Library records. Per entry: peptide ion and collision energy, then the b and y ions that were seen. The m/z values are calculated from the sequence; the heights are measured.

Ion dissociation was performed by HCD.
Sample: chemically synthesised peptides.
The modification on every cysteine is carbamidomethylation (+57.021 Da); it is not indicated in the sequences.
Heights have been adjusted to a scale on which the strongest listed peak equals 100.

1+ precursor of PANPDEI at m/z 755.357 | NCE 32
-----
[169.097, 41.99] "b2"
[261.145, 6.00] "y2"
[283.140, 100.00] "b3"
[376.171, 7.00] "y3"
[380.193, 7.00] "b4"
[473.224, 77.98] "y4"
[495.220, 17.00] "b5"
[587.267, 11.00] "y5"
[624.262, 18.01] "b6"
-----

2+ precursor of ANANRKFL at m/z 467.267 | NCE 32
-----
[132.102, 15.00] "y1"
[186.087, 54.98] "b2"
[257.124, 9.00] "b3"
[279.170, 32.01] "y2"
[374.727, 30.00] "y6++"
[401.720, 52.98] "b7++"
[431.748, 36.01] "y7++"
[527.268, 13.00] "b5"
[563.366, 8.00] "y4"
[655.363, 52.98] "b6"
[677.409, 42.99] "y5"
[748.446, 100.00] "y6"
[802.432, 6.00] "b7"
[862.489, 18.01] "y7"
-----

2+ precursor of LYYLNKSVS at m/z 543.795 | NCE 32
-----
[106.050, 26.00] "y1"
[205.118, 6.00] "y2"
[277.155, 100.00] "b2"
[405.721, 3.00] "y7++"
[420.245, 27.00] "y4"
[440.218, 22.00] "b3"
[487.253, 18.99] "y8++"
[534.288, 43.99] "y5"
[647.372, 40.99] "y6"
[667.345, 6.00] "b5"
[795.440, 2.00] "b6"
[810.436, 79.98] "y7"
[882.472, 25.00] "b7"
[973.499, 14.00] "y8"
-----

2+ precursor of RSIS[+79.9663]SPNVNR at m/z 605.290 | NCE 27
-----
[175.119, 33.01] "y1"
[244.140, 16.00] "b2"
[289.162, 12.00] "y2"
[357.224, 18.01] "b3"
[388.230, 6.00] "y3"
[502.273, 5.00] "y4"
[524.223, 6.00] "b4"
[599.326, 54.00] "y5"
[611.255, 10.00] "b5"
[686.358, 100.00] "y6"
[822.351, 4.00] "b7"
[853.356, 12.00] "y7"
[921.419, 14.00] "b8"
[966.440, 4.00] "y8"
[1035.462, 11.00] "b9"
[1053.472, 8.00] "y9"
-----

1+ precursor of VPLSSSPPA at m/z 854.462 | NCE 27
-----
[187.108, 6.00] "y2"
[197.128, 3.00] "b2"
[284.160, 100.00] "y3"
[310.213, 2.00] "b3"
[371.193, 9.00] "y4"
[397.245, 6.00] "b4"
[458.225, 1.00] "y5"
[484.277, 6.00] "b5"
[545.257, 3.00] "y6"
[571.309, 34.01] "b6"
[668.361, 5.00] "b7"
[755.393, 6.00] "y8"
[765.414, 1.00] "b8"
-----

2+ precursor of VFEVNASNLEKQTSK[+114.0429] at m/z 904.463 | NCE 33
-----
[247.144, 98.00] "b2"
[261.156, 48.00] "y1"
[348.188, 52.98] "y2"
[376.187, 100.00] "b3"
[449.235, 18.99] "y3"
[475.255, 9.00] "b4"
[577.294, 7.00] "y4"
[589.298, 6.00] "b5"
[610.318, 3.00] "y10++"
[660.335, 13.00] "b6"
[667.339, 4.00] "y11++"
[705.389, 40.99] "y5"
[716.873, 5.00] "y12++"
[834.432, 28.00] "y6"
[947.516, 18.99] "y7"
[974.494, 8.00] "b9"
[1061.559, 18.99] "y8"
[1148.591, 45.00] "y9"
[1219.628, 28.00] "y10"
[1333.671, 42.99] "y11"
[1359.690, 7.00] "b12"
[1432.739, 14.00] "y12"
[1460.738, 4.00] "b13"
[1561.782, 8.00] "y13"
-----

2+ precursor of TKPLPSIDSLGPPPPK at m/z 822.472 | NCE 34
-----
[147.113, 17.00] "y1"
[230.150, 14.00] "b2"
[244.166, 15.00] "y2"
[327.203, 4.00] "b3"
[341.218, 35.01] "y3"
[438.271, 30.00] "y4"
[535.324, 47.00] "y5"
[592.345, 32.01] "y6"
[602.832, 50.00] "y12++"
[705.429, 6.00] "y7"
[771.948, 4.00] "y15++"
[792.461, 20.00] "y8"
[907.488, 25.00] "y9"
[1020.572, 14.00] "y10"
[1107.604, 17.00] "y11"
[1109.620, 7.00] "b11"
[1204.657, 100.00] "y12"
[1317.741, 8.00] "y13"
[1400.778, 6.00] "b14"
[1414.794, 30.00] "y14"
-----

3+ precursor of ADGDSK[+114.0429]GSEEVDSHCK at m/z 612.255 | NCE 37
-----
[147.113, 5.00] "y1"
[187.071, 38.99] "b2"
[244.093, 6.00] "b3"
[266.121, 6.00] "y4++"
[307.143, 62.01] "y2"
[323.634, 7.00] "y5++"
[359.120, 4.00] "b4"
[373.169, 4.00] "y6++"
[437.690, 2.00] "y7++"
[444.202, 37.99] "y3"
[531.234, 62.01] "y4"
[574.238, 12.00] "y10++"
[646.261, 100.00] "y5"
[688.290, 4.00] "b6"
[695.307, 5.00] "y11++"
[738.823, 8.00] "y12++"
[745.311, 54.00] "b7"
[796.336, 7.00] "y13++"
[824.847, 4.00] "y14++"
[832.343, 3.00] "b8"
[874.372, 31.01] "y7"
[961.386, 4.00] "b9"
[1003.415, 16.00] "y8"
[1090.428, 22.00] "b10"
[1147.468, 64.99] "y10"
-----

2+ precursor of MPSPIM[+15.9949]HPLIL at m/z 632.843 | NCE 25
-----
[132.102, 2.00] "y1"
[229.101, 12.00] "b2"
[245.186, 11.00] "y2"
[316.133, 15.00] "b3"
[405.685, 2.00] "b7++"
[454.212, 3.00] "b8++"
[455.323, 14.00] "y4"
[475.281, 5.00] "y8++"
[510.754, 68.99] "b9++"
[518.797, 12.00] "y9++"
[526.269, 2.00] "b5"
[567.296, 100.00] "b10++"
[592.382, 2.00] "y5"
[673.305, 2.00] "b6"
[739.417, 2.00] "y6"
[810.364, 20.00] "b7"
[852.501, 1.00] "y7"
[949.554, 18.01] "y8"
[1020.501, 10.00] "b9"
[1036.586, 15.00] "y9"
[1133.639, 11.00] "y10"
-----

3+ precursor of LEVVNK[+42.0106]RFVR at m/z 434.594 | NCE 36
-----
[175.119, 40.99] "y1"
[243.134, 21.00] "b2"
[274.187, 4.00] "y2"
[374.235, 6.00] "y5++"
[421.256, 11.00] "y3"
[431.256, 14.00] "y6++"
[441.264, 2.00] "b7++"
[480.791, 37.99] "y7++"
[530.325, 100.00] "y8++"
[594.846, 66.02] "y9++"
[861.505, 2.00] "y6"
-----

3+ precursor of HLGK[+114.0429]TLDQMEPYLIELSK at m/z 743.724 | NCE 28
-----
[147.113, 4.00] "y1"
[234.145, 5.00] "y2"
[251.150, 12.00] "b2"
[347.229, 5.00] "y3"
[382.724, 2.00] "b6++"
[440.238, 7.00] "b7++"
[476.271, 13.00] "y4"
[481.781, 38.99] "y8++"
[504.267, 13.00] "b8++"
[550.310, 3.00] "b4"
[569.787, 12.00] "b9++"
[589.356, 12.00] "y5"
[634.309, 18.99] "b10++"
[651.357, 3.00] "b5"
[682.835, 3.00] "b11++"
[702.440, 13.00] "y6"
[764.441, 7.00] "b6"
[820.909, 5.00] "b13++"
[865.503, 12.00] "y7"
[877.451, 5.00] "b14++"
[879.468, 13.00] "b7"
[962.556, 100.00] "y8"
[990.011, 4.00] "y16++"
[1007.527, 12.00] "b8"
[1046.553, 2.00] "y17++"
[1091.598, 20.00] "y9"
[1138.567, 7.00] "b9"
[1222.639, 12.00] "y10"
[1267.610, 16.00] "b10"
[1350.697, 2.00] "y11"
-----

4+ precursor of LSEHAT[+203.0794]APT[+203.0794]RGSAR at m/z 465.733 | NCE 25
-----
[175.119, 5.00] "y1"
[201.123, 21.00] "b2"
[330.166, 3.00] "b3"
[467.225, 38.99] "b4"
[474.249, 100.00] "y7++"
[509.767, 42.99] "y8++"
[510.922, 6.00] "y11+++"
[538.262, 43.99] "b5"
[582.947, 30.00] "y13+++"
[697.350, 4.00] "y10++"
-----

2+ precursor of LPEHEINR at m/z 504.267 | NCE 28
-----
[175.119, 2.00] "y1"
[211.144, 5.00] "b2"
[289.162, 2.00] "y2"
[334.677, 12.00] "y5++"
[340.187, 3.00] "b3"
[399.199, 6.00] "y6++"
[402.246, 4.00] "y3"
[447.725, 100.00] "y7++"
[477.246, 2.00] "b4"
[531.289, 8.00] "y4"
[606.288, 2.00] "b5"
[668.347, 13.00] "y5"
[797.390, 12.00] "y6"
[894.443, 5.00] "y7"
-----

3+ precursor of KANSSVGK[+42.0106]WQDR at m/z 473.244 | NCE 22
-----
[175.119, 4.00] "y1"
[244.627, 2.00] "b5++"
[290.146, 12.00] "y2"
[302.646, 17.00] "y4++"
[387.698, 14.00] "y5++"
[407.725, 16.00] "b8++"
[416.209, 24.00] "y6++"
[418.204, 39.99] "y3"
[465.743, 5.00] "y7++"
[488.246, 17.00] "b5"
[500.764, 6.00] "b9++"
[509.259, 1.00] "y8++"
[564.793, 3.00] "b10++"
[587.315, 18.99] "b6"
[604.284, 100.00] "y4"
[644.336, 9.00] "b7"
[774.389, 7.00] "y5"
[814.442, 27.00] "b8"
[831.411, 27.00] "y6"
[1000.521, 2.00] "b9"
-----